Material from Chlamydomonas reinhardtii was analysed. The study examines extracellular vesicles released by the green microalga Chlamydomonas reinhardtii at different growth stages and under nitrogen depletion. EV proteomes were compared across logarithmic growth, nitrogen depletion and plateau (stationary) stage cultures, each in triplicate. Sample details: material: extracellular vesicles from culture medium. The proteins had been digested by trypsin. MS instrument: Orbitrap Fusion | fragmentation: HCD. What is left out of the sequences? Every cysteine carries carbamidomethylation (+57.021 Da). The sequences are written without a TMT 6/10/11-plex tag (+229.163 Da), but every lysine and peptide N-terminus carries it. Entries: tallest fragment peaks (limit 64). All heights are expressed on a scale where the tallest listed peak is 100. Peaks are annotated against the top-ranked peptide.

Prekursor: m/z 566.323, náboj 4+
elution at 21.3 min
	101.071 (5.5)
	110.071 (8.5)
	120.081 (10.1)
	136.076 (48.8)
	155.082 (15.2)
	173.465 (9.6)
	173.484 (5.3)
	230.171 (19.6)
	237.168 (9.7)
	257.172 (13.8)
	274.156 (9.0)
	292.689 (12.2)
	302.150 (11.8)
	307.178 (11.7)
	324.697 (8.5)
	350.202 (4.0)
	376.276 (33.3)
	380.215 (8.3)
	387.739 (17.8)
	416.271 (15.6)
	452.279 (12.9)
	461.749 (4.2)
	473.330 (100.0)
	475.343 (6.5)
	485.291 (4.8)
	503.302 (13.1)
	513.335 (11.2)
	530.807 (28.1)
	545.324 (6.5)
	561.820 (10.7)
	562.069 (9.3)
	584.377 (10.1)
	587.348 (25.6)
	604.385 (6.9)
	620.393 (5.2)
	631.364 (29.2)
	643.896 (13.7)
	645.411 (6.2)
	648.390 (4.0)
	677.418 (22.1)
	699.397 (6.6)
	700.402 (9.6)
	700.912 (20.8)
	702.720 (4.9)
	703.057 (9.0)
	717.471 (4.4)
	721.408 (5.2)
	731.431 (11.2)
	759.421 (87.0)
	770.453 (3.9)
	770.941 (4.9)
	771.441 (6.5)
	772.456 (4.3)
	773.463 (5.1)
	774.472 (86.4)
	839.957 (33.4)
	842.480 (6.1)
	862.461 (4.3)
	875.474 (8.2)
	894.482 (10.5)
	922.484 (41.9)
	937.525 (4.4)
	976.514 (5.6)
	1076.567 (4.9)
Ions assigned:
376.276 → y1 +K
513.335 → y2 +H
257.172 → y2++
584.377 → y3 +A
292.689 → y3++
699.397 → y4 +D
350.202 → y4++
862.461 → y5 +Y
976.514 → y6 +N
530.807 → b6++
587.348 → b7++ +I
643.896 → b8++ +I
700.912 → b9++ +N
839.957 → b11++ +YD
875.474 → b12++ +A
561.820 → parent-H2O++++
562.069 → parent-NH3++++
110.071 → immonium H
136.076 → immonium Y
230.171 → cleaved tag
Peptide call: GSVKDDIINYDAHK
Chance of being right: 0.99
Mods: only the fixed ones | Elemental formula: C92[13C]12H167N22[15N]3O30 | Intensity explained: 33% | Bonds covered: 8 of 13 | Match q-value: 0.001